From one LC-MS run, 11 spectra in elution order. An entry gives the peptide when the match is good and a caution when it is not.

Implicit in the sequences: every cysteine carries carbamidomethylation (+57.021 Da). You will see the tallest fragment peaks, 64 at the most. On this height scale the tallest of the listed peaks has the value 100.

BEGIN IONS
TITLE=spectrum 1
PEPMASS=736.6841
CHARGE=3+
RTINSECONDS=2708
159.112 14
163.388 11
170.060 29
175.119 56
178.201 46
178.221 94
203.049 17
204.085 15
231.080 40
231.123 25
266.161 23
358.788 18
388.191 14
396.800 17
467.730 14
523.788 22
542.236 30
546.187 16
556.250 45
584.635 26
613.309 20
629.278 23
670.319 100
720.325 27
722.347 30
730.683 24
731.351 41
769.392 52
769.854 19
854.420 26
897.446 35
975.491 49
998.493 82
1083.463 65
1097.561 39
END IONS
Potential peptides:
#1 M[Oxidation]E[Dehydrated]LERPGGNEVTQVGSTSYR 40%
Annotated peaks: 175.119 (y(1)) | 231.080 (a(2)) | 556.250 (b(10)^2) | 670.319 (y(6)) | 720.325 (b(13)^2) | 730.683 (p-H2O^3) | 769.392 (y(7)) | 854.420 (y(16)^2) | 897.446 (y(8)) | 975.491 (y(18)^2) | 998.493 (y(9)) | 1097.561 (y(10))

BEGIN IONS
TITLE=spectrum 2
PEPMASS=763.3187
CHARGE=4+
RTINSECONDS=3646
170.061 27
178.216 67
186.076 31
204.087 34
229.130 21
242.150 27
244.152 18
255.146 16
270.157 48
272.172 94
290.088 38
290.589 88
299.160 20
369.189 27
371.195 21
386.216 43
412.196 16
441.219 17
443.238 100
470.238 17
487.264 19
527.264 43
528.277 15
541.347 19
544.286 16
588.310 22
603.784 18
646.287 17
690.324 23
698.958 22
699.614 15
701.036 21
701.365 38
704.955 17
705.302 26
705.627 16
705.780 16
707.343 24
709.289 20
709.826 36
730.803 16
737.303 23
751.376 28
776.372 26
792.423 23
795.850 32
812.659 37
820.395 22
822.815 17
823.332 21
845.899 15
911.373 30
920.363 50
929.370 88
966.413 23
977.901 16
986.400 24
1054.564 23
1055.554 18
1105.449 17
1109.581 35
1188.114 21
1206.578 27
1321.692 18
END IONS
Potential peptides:
#1 AGLEKNYCRNPDGDVGGPWCYTTNPR with an iron(III) ion in place of three protons (+52.911 Da); the site is not settled 40%
Annotated peaks: 242.150 (b(3)) | 255.146 (y(2)-NH3) | 272.172 (y(2)) | 369.189 (y(3)-NH3) | 371.195 (b(4)) | 386.216 (y(3)) | 470.238 (y(4)-NH3) | 487.264 (y(4)) | 588.310 (y(5)) | 603.784 (b(10)^2) | 646.287 (y(11)-NH3^2) | 705.627 (y(18)^3) | 709.826 (b(12)^2) | 751.376 (y(6)) | 920.363 (b(17)-NH3^2) | 1206.578 (b(10))

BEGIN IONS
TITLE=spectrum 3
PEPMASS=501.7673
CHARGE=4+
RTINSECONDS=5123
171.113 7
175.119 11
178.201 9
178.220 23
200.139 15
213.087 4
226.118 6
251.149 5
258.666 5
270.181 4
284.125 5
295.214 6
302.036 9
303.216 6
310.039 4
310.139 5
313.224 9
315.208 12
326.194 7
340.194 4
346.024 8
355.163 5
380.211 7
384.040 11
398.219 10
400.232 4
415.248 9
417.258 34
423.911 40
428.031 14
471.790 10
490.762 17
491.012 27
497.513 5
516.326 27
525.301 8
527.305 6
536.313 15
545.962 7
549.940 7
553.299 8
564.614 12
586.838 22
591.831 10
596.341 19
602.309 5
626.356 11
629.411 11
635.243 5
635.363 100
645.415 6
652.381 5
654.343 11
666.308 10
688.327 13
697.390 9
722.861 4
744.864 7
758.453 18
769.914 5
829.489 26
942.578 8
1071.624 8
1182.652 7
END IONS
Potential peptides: no confident match

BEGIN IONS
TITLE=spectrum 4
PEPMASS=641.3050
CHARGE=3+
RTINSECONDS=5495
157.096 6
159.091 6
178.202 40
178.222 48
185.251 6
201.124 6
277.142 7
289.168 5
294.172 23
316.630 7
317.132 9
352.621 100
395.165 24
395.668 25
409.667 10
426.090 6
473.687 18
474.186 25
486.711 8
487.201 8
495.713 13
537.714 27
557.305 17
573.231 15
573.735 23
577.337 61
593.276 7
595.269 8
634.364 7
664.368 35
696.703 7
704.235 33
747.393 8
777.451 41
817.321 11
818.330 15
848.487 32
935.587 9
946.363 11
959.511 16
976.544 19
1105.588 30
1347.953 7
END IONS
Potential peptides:
#1 HRLEDIEQALSPSVFK with an iron(III) ion in place of three protons (+52.911 Da) (unlocalised) 90%
Annotated peaks: 201.124 (internal LS) | 277.142 (b(2)-NH3) | 289.168 (y(5)^2) | 294.172 (b(2)) | 352.621 (b(5)^2) | 473.687 (b(7)^2) | 537.714 (b(8)^2) | 573.231 (b(9)^2) | 577.337 (y(5)) | 664.368 (y(6)) | 704.235 (b(5)) | 777.451 (y(7)) | 817.321 (b(6)) | 848.487 (y(8)) | 946.363 (b(7)) | 959.511 (y(9)-NH3) | 976.544 (y(9)) | 1105.588 (y(10))

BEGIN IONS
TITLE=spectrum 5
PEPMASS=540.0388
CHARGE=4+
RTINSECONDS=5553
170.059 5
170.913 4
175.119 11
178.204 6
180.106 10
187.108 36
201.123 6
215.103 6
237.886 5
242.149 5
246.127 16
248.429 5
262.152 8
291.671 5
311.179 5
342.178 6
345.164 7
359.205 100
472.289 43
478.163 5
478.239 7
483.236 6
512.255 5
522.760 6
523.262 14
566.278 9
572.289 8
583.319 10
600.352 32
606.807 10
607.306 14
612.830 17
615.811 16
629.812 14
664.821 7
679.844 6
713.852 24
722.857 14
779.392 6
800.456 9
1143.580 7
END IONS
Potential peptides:
#1 DVPD[Dehydrated]HKELNLDVSIQLPSR 35%
#2 DVPD[Dehydrated]HKELNLDVSLQLPSR 35%
#3 DVPDHKE[Dehydrated]LNLDVSIQLPSR 10%
#4 D[Dehydrated]VPDHKELNLDVSIQLPSR 5%
Annotated peaks for the leading candidate: 175.119 (y(1)) | 180.106 (y(3)^2) | 187.108 (a(2)) | 201.123 (internal SI) | 215.103 (b(2)) | 242.149 (internal IQ) | 262.152 (y(2)) | 291.671 (y(5)-H2O^2) | 342.178 (y(3)-NH3) | 359.205 (y(3)) | 472.289 (y(4)) | 572.289 (b(10)^2) | 583.319 (y(5)-NH3) | 600.352 (y(5)) | 612.830 (y(11)-NH3^2) | 629.812 (b(11)^2) | 713.852 (b(13)-H2O^2) | 722.857 (b(13)^2) | 779.392 (b(14)^2) | 800.456 (y(7)) | 1143.580 (b(10))

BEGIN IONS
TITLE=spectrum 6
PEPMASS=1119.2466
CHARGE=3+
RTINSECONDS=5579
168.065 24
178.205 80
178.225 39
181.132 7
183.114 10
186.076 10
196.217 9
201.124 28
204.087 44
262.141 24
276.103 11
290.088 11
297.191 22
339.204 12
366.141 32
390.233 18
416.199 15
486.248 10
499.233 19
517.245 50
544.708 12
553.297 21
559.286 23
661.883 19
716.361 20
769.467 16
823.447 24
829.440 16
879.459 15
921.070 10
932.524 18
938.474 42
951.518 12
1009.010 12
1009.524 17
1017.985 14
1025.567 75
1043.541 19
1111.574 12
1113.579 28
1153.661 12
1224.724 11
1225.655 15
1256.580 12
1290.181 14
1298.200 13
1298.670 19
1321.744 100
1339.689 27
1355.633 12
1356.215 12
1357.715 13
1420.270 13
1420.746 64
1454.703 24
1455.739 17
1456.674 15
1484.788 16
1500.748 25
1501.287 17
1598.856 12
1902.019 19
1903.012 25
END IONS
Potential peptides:
#1 EVKCPFPLRPDN[Deamidated]GFVNYPAKPVLYYKDK 98%
Annotated peaks: 201.124 (a(2)) | 262.141 (y(2)) | 297.191 (internal PAK) | 339.204 (b(3)-H2O) | 390.233 (y(3)) | 486.248 (b(8)^2) | 499.233 (b(4)-H2O) | 517.245 (b(4)) | 553.297 (y(4)) | 716.361 (y(5)) | 829.440 (y(6)) | 951.518 (y(16)^2) | 1009.010 (y(17)^2) | 1017.985 (b(17)^2) | 1025.567 (y(8)) | 1113.579 (p-NH3^3) | 1153.661 (y(9)) | 1298.200 (y(22)^2) | 1321.744 (y(11)) | 1339.689 (b(11)) | 1420.270 (y(24)^2) | 1454.703 (b(12)) | 1484.788 (y(12)) | 1598.856 (y(13)) | 1902.019 (y(16)) | 1903.012 (y(16) 13C)

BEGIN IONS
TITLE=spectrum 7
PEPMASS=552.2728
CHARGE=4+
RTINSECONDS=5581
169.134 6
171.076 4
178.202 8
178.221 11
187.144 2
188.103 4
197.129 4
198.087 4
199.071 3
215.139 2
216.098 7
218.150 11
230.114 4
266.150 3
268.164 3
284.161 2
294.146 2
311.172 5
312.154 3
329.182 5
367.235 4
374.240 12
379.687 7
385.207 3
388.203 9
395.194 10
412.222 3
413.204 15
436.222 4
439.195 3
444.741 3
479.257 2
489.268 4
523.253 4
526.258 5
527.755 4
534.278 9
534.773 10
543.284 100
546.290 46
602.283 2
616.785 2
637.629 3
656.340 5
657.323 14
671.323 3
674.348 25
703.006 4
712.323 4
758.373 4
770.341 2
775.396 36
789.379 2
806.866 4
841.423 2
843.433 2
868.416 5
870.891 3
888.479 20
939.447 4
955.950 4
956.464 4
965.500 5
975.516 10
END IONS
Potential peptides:
#1 VPVAVQGEDAVQSLTQGDGVAK and a calcium ion in place of two protons (+37.947 Da), position not fixed by the fragments 90%
Annotated peaks: 169.134 (a(2)) | 187.144 (internal LT-CO) | 188.103 (internal QS-CO) | 197.129 (b(2)) | 198.087 (internal QS-H2O) | 215.139 (internal LT) | 216.098 (internal QS) | 218.150 (y(2)) | 230.114 (internal TQ) | 268.164 (internal PVA) | 311.172 (internal QSL-H2O) | 329.182 (internal QSL) | 367.235 (b(4)) | 374.240 (y(4)) | 379.687 (y(8)-NH3^2) | 388.203 (y(8)^2) | 444.741 (y(9)^2) | 479.257 (y(10)-H2O^2) | 489.268 (y(5)) | 543.284 (y(11)-H2O^2) | 546.290 (y(6)) | 656.340 (y(7)-H2O) | 657.323 (y(7)-NH3) | 674.348 (y(7)) | 758.373 (y(8)-NH3) | 775.396 (y(8)) | 806.866 (y(16)^2) | 870.891 (y(17)^2) | 888.479 (y(9)) | 955.950 (y(19)^2) | 975.516 (y(10))

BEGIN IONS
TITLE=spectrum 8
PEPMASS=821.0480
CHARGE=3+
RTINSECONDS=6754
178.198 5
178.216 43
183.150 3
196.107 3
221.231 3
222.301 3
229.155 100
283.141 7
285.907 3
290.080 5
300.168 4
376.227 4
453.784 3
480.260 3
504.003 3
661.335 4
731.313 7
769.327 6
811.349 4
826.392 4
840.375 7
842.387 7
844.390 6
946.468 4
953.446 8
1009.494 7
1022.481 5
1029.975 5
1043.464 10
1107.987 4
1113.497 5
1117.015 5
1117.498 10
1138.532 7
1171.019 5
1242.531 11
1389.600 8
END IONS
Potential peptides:
#1 NGKW[Oxidation]NDIPCSSSHLALCEFPI 40%
Annotated peaks: 229.155 (y(2)) | 283.141 (b(3)-NH3) | 290.080 (internal CE) | 300.168 (b(3)) | 376.227 (y(3)) | 731.313 (b(6)) | 826.392 (b(7)-H2O) | 842.387 (b(15)^2) | 844.390 (b(7)) | 1043.464 (b(18)^2) | 1107.987 (b(19)-H2O^2) | 1117.015 (b(19)^2)

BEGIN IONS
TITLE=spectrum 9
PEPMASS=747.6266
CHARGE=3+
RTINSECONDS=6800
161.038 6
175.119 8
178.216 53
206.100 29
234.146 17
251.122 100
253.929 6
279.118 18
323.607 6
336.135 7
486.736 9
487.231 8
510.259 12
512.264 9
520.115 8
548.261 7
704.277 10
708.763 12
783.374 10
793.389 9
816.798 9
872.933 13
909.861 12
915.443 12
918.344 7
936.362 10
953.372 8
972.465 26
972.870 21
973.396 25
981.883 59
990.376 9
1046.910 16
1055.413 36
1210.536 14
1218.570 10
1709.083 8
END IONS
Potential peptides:
#1 MFGSSVTDCSSNFCLFESK and a calcium ion in place of two protons (+37.947 Da), position not fixed by the fragments 90%
Annotated peaks: 234.146 (y(2)) | 251.122 (a(2)) | 279.118 (b(2)) | 336.135 (b(3)) | 510.259 (y(4)) | 783.374 (y(6)) | 816.798 (y(13)^2) | 909.861 (y(15)^2) | 953.372 (y(16)^2) | 972.870 (y(17)-H2O^2) | 981.883 (y(17)^2) | 1046.910 (y(18)-NH3^2) | 1055.413 (y(18)^2) | 1218.570 (y(10))

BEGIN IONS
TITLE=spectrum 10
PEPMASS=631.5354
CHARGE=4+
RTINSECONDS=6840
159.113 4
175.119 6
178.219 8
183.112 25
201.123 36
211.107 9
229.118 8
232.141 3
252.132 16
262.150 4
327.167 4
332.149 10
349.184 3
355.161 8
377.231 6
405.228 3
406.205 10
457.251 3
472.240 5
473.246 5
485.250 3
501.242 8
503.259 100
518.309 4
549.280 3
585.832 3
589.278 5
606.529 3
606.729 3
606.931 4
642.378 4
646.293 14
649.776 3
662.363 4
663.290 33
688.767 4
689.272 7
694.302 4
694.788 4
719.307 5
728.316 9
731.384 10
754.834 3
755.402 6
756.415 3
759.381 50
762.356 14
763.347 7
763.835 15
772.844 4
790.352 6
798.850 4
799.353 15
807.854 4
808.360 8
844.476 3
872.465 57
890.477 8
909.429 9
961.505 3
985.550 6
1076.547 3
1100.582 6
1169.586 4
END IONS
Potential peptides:
#1 EVGSPHGIILDSVDAAFVCPGSSR, carrying an iron(III) ion in place of three protons (+52.911 Da) at an undetermined site 40%
Annotated peaks: 175.119 (y(1)) | 201.123 (a(2)) | 211.107 (b(2)-H2O) | 229.118 (b(2)) | 252.132 (y(5)^2) | 262.150 (y(2)) | 332.149 (y(6)^2) | 349.184 (y(3)) | 355.161 (b(4)-H2O) | 405.228 (internal PHGI) | 406.205 (y(4)) | 485.250 (y(5)-H2O) | 503.259 (y(5)) | 518.309 (internal PHGII) | 589.278 (b(6)-H2O) | 646.293 (b(7)-H2O) | 663.290 (y(6)) | 759.381 (b(8)-H2O) | 762.356 (y(7)) | 798.850 (b(16)-H2O^2) | 807.854 (b(16)^2) | 808.360 (b(16)^2 13C) | 872.465 (b(9)-H2O) | 890.477 (b(9)) | 909.429 (y(8)) | 985.550 (b(10)-H2O)

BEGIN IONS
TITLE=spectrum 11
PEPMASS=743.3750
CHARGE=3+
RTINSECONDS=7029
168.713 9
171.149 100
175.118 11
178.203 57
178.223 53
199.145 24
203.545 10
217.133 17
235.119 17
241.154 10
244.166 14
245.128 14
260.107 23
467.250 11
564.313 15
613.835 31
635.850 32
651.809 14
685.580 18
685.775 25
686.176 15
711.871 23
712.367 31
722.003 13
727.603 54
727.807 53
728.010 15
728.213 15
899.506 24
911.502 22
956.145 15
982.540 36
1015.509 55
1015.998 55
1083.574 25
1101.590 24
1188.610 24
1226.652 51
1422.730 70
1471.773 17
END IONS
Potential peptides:
#1 VVGGCVAYPHSW[Oxidation]PWQISLR 40%
Annotated peaks: 171.149 (a(2)) | 175.118 (y(1)) | 199.145 (b(2)) | 711.871 (y(11)^2) | 712.367 (y(11)^2 13C) | 899.506 (y(7)) | 1015.509 (y(17)^2) | 1083.574 (y(8)-H2O) | 1101.590 (y(8)) | 1188.610 (y(9)) | 1422.730 (y(11))

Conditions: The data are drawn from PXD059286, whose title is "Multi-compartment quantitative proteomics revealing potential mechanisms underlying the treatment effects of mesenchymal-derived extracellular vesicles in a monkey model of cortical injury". The analysed material came from Macaca mulatta. Aged female rhesus monkeys received a cortical injury to the hand area of primary motor cortex and were given intravenous vehicle (PBS) or mesenchymal stromal cell-derived extracellular vesicles; brain tissue, CSF and plasma proteomes were profiled over time. These runs are depleted plasma collected 14 days after injury, before the second infusion, from six monkeys. Experimental condition: material: depleted plasma; health: cortical injury of primary motor cortex; time: 14 days after injury (before second infusion). Proteins were cut into peptides with trypsin. Acquisition details: instrument Orbitrap Fusion Lumos, fragmentation HCD.